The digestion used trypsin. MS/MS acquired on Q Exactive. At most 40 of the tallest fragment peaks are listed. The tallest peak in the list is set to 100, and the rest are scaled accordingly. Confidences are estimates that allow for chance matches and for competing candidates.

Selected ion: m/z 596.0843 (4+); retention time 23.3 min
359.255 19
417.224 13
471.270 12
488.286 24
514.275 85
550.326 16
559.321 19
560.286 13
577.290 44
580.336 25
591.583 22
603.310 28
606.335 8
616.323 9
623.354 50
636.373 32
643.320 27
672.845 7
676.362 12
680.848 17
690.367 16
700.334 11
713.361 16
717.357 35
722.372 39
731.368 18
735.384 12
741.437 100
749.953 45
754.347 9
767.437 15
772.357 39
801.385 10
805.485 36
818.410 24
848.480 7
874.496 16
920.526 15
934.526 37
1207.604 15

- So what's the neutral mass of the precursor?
  2380.308 Da, i.e. (m/z − 1.00728) × 4.

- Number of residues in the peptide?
  A total of 22 residues.

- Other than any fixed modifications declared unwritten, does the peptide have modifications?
  No, nothing to report.

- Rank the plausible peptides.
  {"RSGLGYTIIRPGPLKEEPGGQR": "99%"}

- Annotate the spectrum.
  y4+	417.224
b5+	471.270
y5+	514.275
b10-H2O++	550.326
b10++	559.321
b16+++	580.336
parent-H2O++++	591.583
b6-H2O+	616.323
b17+++	623.354
b12++	636.373
y6+	643.320
b7+	735.384
b14++	741.437
y7-H2O+	754.347
y14++	767.437
y7+	772.357
b15++	805.485
y16++	874.496
b17++	934.526
Apparently also in the isolation window: VHTVLISTQHDETVTNDEIAR, charge 4, m/z 595.31; its peaks: y4+ 488.286, y5+ 603.310, y6+ 717.357, y7+ 818.410